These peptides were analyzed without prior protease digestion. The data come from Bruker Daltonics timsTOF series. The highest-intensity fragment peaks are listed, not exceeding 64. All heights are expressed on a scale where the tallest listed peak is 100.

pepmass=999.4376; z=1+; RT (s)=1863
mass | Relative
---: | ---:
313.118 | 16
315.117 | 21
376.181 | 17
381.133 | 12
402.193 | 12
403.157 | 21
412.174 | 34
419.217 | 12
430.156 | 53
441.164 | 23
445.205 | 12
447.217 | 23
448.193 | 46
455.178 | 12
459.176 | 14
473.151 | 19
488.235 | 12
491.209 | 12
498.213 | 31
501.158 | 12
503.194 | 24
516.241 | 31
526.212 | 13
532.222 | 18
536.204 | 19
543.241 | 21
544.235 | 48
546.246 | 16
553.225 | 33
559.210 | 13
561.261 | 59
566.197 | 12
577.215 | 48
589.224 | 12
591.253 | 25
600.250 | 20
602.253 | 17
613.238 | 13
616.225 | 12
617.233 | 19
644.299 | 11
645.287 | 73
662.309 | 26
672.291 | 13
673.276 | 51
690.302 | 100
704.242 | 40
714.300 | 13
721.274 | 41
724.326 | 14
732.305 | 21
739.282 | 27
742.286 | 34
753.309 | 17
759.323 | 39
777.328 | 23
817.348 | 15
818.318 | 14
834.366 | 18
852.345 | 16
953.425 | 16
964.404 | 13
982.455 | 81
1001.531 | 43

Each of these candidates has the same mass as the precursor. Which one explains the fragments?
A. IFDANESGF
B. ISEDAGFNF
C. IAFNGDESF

(A)
Matched ions (b and y): 8 for A, 3 for B and 1 for C.

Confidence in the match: 0.99
Marked peaks:
690.30: b6
561.26: b5
430.16: internal-DANE
673.28: b6-NH3
544.24: b5-NH3
721.27: y7-H2O
759.32: b7-H2O
553.23: y5
739.28: y7
662.31: a6
777.33: b7
447.22: b4
543.24: b5-H2O
536.20: y5-NH3
834.37: b8
376.18: b3
817.35: b8-NH3
672.29: b6-H2O